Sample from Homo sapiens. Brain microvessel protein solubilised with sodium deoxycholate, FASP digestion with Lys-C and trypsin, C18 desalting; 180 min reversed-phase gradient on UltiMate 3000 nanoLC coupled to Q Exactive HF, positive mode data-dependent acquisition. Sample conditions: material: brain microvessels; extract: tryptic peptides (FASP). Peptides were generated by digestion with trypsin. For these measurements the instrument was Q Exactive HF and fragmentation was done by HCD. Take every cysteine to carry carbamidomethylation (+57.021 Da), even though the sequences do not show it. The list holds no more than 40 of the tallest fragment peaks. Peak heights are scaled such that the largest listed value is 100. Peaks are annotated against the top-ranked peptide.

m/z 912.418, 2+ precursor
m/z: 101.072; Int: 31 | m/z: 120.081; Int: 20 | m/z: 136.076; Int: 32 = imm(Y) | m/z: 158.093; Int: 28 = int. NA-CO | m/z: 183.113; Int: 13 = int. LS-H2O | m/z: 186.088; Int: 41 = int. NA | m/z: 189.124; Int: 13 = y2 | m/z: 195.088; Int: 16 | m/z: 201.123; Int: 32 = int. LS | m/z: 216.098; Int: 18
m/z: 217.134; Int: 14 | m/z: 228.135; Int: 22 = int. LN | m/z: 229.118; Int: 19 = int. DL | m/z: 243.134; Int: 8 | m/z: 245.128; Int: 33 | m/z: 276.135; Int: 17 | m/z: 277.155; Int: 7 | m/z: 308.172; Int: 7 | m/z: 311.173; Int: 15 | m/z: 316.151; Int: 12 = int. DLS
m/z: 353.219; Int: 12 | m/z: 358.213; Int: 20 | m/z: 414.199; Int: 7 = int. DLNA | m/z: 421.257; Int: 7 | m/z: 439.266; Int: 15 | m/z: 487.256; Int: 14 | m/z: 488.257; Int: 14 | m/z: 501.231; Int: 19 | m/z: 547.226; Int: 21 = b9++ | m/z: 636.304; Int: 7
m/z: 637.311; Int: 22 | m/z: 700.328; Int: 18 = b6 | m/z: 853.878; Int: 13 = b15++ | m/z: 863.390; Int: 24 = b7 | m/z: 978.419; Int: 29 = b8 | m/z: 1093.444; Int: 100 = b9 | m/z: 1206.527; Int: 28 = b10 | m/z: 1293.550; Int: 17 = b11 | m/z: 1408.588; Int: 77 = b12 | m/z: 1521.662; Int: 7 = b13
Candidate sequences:
- DALRDEYDDLSDLNAV (99%)
Mods: none; Monoisotopic mass: 1822.8221 Da; Explained intensity: 64%; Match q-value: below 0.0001; Protein: Membrane-associated progesterone receptor component 2 (PGRMC2, O15173); Location: 163-178; Measured neutral mass: 1822.821 Da; Cleavage: one end was not made by the enzyme